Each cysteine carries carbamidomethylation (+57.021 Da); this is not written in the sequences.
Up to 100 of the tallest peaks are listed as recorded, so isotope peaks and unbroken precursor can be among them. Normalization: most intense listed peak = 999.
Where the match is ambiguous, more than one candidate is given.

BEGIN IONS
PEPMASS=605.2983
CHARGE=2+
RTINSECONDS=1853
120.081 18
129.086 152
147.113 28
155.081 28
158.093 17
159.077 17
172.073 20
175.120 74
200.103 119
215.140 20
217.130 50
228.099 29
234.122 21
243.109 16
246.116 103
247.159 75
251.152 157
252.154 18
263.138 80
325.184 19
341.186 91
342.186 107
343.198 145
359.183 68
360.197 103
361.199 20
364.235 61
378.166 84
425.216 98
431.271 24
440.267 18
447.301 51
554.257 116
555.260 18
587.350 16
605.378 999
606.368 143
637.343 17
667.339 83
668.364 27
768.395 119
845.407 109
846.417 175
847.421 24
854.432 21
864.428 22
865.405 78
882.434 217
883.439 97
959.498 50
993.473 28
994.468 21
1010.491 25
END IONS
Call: GAAQNTLESYR (high)
Molecular formula: C50H80N16O19
Theoretical neutral mass: 1208.5786 Da
Cleavages seen: 7 of 10
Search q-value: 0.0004
Source protein: Tyrosine recombinase XerD (xerD, P0C122)
Protein positions: 21-31
Protein's organism: Brucella abortus
Observed mass: 1208.582 Da
Peak labels:
ion	m/z
y1+ +R	175.120
y3+ +SY	425.216
y4+ +E	554.257
y5+ +L	667.339
y6+ +T	768.395
y7+ +N	882.434
y8+ +Q	1010.491
b3+ +GAA	200.103
y1-NH3+	158.093
y7-H2O+	864.428
y7-NH3+	865.405
y8-NH3+	993.473
y4+ 13C	555.260
y7+ 13C	883.439
y8-NH3+ 13C	994.468

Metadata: Source species: Brucella abortus. The sample: strain: 104-M; material: cells. Digestion of the proteins employed trypsin. Spectra were acquired on Q Exactive.